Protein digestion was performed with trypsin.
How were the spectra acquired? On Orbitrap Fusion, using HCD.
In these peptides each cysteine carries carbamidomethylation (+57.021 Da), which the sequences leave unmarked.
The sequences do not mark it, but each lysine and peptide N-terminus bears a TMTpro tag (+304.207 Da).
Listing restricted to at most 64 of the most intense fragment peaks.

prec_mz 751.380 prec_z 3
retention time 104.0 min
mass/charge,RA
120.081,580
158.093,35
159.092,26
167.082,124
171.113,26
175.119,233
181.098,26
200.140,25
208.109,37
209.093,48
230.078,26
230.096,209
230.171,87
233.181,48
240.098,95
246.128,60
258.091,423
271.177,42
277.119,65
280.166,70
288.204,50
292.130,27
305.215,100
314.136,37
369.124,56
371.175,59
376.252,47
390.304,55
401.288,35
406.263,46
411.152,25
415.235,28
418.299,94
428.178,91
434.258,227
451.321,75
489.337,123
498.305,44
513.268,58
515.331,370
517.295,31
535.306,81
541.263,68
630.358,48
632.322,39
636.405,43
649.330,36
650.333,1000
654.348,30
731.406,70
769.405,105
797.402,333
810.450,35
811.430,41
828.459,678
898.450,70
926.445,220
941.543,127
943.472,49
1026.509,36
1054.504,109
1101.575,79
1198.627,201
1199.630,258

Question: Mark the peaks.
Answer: b3 = 650.333 | y7 = 828.459 | Imm-F = 120.081 | int PC = 258.091 | y4 = 515.331 | b4 = 797.402 | y10 isotope = 1199.630 | y1 = 175.119 | b1 = 434.258 | b5 = 926.445 | int PC-CO = 230.096 | y10 = 1198.627 | y8 = 941.543 | b6 = 1054.504 | a4 = 769.405 | intact tag = 305.215 | int PTDN = 428.178 | b2 = 535.306 | y9 = 1101.575 | y6 = 731.406 | a5 = 898.450 | int PTDNL = 541.263 | int FE = 277.119 | int PCL = 371.175 | y2 = 288.204 | y5 = 630.358 | a1 = 406.263 | y4-NH3 = 498.305 | y2-NH3 = 271.177 | y7-NH3 = 811.430 | b3-H2O = 632.322 | int PTD = 314.136 | a6 = 1026.509 | y3 = 401.288 | y1-NH3 = 158.093 | y7-H2O = 810.450 | b2-H2O = 517.295 | int PTDNLL = 654.348 | int DN = 230.078

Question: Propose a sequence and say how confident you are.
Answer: {"ETDFEQPCLPTDNLLR": "99%"}

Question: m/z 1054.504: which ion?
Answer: The peak at m/z 1054.504 comes from b6, that is, the first 6 residues (ETDFEQ), charge 1+.

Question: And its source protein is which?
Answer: Ubiquitin carboxyl-terminal hydrolase 10 (Usp10, Q3KR59), residues 245 to 260.

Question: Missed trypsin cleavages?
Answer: Missed sites: 0.